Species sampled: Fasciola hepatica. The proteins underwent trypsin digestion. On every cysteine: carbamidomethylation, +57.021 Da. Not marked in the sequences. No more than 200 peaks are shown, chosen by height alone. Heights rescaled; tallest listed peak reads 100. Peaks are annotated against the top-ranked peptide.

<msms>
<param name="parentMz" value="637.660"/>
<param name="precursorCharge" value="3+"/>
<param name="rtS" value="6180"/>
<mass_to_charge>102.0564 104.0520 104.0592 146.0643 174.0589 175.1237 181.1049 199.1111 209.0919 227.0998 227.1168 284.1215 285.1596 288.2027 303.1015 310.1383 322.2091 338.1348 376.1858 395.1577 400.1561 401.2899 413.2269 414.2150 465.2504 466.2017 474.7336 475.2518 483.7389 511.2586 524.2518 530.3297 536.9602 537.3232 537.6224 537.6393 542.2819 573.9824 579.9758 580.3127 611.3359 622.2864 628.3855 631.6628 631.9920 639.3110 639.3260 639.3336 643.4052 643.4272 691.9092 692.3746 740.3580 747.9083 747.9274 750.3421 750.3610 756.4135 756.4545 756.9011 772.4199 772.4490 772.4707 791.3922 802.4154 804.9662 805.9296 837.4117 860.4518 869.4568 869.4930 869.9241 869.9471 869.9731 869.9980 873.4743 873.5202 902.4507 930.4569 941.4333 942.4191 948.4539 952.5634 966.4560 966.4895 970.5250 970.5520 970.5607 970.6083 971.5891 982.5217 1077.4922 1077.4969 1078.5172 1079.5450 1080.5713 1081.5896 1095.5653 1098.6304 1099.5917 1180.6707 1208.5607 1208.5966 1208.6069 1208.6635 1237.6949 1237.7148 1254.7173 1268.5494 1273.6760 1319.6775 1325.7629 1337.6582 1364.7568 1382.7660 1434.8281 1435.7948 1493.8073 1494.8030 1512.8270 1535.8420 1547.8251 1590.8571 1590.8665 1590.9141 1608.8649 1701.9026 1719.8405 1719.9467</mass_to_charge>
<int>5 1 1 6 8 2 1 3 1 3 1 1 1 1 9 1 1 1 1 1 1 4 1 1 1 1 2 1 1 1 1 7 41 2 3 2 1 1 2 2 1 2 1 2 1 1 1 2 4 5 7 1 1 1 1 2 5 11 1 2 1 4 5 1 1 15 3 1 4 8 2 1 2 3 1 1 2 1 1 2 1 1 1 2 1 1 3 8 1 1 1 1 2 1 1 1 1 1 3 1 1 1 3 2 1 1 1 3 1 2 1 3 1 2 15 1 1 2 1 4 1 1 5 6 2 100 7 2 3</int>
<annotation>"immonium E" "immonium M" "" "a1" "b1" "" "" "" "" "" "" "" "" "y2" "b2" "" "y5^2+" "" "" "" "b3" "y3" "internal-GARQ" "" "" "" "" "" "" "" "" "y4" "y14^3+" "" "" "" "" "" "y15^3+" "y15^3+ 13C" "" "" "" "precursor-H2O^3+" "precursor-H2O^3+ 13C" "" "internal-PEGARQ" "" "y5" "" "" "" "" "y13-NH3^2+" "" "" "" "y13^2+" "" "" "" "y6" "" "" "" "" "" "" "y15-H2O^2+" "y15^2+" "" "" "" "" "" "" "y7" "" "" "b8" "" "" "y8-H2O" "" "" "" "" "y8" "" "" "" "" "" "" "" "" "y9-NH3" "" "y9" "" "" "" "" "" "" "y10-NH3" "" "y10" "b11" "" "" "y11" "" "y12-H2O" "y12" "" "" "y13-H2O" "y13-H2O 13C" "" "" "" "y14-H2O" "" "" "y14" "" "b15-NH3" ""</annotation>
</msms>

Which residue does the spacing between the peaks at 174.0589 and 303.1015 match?
gap=129.0426; residue=glutamate (E); residue mass=129.0426

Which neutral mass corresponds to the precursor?
From (m/z − 1.00728) × 3 we get 1909.958 Da.

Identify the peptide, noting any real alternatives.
{"(ac)-MEPEGARQPTELELLR": "firm, 99%"}